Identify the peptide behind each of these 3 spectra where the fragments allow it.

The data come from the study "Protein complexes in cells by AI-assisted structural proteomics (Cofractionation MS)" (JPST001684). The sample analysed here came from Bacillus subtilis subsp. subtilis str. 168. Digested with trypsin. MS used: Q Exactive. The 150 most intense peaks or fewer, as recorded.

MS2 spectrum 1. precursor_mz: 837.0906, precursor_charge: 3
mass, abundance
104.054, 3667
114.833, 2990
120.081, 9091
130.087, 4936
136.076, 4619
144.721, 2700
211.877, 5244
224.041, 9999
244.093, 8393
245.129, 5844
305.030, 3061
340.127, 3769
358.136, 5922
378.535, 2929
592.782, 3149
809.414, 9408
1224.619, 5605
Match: ENNIPFLGIC[+71.0371]LGMQVASIEYAR (about even, 60%)
Ions assigned: y7 (809.41) | y11 (1224.62) | b2 (244.09) | b3 (358.14) | b3-H2O (340.13) | internal PF (245.13) | immonium M (104.05) | immonium F (120.08) | immonium Y (136.08)

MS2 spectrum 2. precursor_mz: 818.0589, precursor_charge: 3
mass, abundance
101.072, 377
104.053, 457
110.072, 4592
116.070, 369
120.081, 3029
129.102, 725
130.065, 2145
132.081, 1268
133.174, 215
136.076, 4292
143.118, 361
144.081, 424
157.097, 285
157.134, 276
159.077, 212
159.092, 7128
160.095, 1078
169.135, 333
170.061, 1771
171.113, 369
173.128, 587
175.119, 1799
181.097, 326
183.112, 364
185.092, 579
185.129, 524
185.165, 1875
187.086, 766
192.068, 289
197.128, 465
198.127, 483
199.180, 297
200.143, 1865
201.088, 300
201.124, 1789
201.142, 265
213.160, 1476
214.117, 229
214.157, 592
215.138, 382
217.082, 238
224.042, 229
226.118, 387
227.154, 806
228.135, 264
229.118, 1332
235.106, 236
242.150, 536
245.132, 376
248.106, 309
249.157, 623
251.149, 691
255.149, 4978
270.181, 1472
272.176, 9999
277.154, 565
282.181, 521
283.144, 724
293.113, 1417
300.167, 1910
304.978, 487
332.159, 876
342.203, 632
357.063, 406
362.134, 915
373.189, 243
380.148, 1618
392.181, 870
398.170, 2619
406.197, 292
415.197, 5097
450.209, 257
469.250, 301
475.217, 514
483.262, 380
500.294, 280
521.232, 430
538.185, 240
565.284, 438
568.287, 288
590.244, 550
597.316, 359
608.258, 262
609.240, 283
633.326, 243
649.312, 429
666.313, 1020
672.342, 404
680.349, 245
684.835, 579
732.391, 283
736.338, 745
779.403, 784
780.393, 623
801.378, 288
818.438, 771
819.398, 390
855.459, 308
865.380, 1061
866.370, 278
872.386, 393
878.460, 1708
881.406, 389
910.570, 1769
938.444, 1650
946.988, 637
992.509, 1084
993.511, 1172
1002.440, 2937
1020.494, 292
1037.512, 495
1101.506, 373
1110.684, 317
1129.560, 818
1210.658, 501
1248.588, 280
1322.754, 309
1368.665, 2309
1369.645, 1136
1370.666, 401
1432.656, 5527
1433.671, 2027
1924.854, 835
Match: WLDLYESLPSFVHESQAM(ox)QR (almost certain, 99%)
Modified residues: oxidation on M18; Chemical formula: C110H162N28O34S; Monoisotopic mass: 2451.1529 Da; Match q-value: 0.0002; Protein match: Probable ATP-dependent helicase YpvA (ypvA, P50831); Residues: 149-168; Species: Bacillus subtilis
Ions assigned: y1 (175.12) | y3 (450.21) | y5 (649.31) | y6 (736.34) | y7 (865.38) | y8 (1002.44) | y9 (1101.51) | y10 (1248.59) | y12 (1432.66) | y15^2 (881.41) | y16 (1924.85) | b2 (300.17) | b3 (415.20) | b8 (1020.49) | y6-CH4SO (672.34) | y7-CH4SO (801.38) | y8-CH4SO (938.44) | y9-CH4SO (1037.51) | y12-CH4SO (1368.67) | a2 (272.18) | a8 (992.51) | internal PS-CO (157.10) | internal SL-CO (173.13) | internal SL-H2O (183.11) | internal PS (185.09) | internal SL (201.12) | internal ES (217.08) | internal LD (229.12) | internal SF (235.11) | internal LY-CO (249.16) | internal LY (277.15) | internal YE (293.11) | internal PSF (332.16) | internal LDL (342.20) | internal DLY (392.18) | internal LYE (406.20) | internal PSFVH (568.29) | immonium Q (101.07) | immonium M (104.05) | immonium H (110.07) | immonium F (120.08) | immonium Y (136.08) | immonium W (159.09) | immonium W 13C (160.10) | a8 13C (993.51) | y12 13C (1433.67)

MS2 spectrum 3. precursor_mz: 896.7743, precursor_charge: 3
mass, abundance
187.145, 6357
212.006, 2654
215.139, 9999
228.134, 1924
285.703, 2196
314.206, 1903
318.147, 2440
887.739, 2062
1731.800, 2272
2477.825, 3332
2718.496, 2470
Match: TLVM(ox)GILNVTPDSFSDGGKYDSLDK (about even, 60%)
Ions assigned: y16 (1731.80) | b2 (215.14) | b3 (314.21) | a2 (187.15) | internal LN (228.13) | internal M(ox)GI (318.15)